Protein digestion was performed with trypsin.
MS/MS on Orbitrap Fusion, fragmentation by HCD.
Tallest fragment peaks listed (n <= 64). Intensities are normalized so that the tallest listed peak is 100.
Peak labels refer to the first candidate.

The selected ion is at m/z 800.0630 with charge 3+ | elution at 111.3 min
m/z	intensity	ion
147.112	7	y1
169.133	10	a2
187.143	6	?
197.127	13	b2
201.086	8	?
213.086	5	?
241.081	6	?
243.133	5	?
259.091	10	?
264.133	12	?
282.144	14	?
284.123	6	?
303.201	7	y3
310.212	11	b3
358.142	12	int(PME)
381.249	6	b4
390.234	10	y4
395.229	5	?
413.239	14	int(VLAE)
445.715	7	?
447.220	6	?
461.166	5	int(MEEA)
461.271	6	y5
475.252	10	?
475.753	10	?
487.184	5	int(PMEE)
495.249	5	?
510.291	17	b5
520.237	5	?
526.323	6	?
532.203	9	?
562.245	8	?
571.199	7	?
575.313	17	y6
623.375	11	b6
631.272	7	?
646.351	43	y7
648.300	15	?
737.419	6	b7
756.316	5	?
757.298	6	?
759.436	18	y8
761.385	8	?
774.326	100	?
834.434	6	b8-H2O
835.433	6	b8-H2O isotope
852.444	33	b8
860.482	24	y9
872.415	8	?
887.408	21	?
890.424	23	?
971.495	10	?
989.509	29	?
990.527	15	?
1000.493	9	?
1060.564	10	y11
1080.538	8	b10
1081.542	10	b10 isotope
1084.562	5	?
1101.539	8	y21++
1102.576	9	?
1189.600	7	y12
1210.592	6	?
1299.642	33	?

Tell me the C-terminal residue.
K, that is, lysine.

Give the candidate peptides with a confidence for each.
PVLAELNDPMEEAETIANASGVK
P(correct): 99%

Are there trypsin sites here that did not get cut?
No missed sites.